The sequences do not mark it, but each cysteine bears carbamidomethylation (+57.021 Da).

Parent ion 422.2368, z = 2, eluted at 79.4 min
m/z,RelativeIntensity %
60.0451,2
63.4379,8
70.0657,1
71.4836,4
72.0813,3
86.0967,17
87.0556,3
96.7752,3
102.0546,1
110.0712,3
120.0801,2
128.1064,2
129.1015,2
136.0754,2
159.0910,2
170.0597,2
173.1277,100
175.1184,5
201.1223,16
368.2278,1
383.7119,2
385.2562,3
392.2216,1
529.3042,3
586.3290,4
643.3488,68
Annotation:
60.0451,a1
70.0657,P immonium
86.0967,L/I immonium
173.1277,a2
175.1184,y1
201.1223,b2
368.2278,y3-NH3
385.2562,y3
529.3042,y5
586.3290,y6
643.3488,y7
Possible identities:
- SIGGGSPLR (high)
Monoisotopic mass: 842.4610 Da; Precursor error: -2.3 ppm; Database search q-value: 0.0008; Order not fixed by the main ion series: S1-I2, G5-S6, P7-L8

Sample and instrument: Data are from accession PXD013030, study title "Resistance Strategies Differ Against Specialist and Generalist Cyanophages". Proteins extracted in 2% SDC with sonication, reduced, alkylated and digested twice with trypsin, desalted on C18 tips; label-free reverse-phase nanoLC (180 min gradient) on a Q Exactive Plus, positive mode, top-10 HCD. Sample conditions: organism: Synechococcus; treatment: cyanophage infection. Proteins were digested with trypsin. The method of fragmentation was HCD.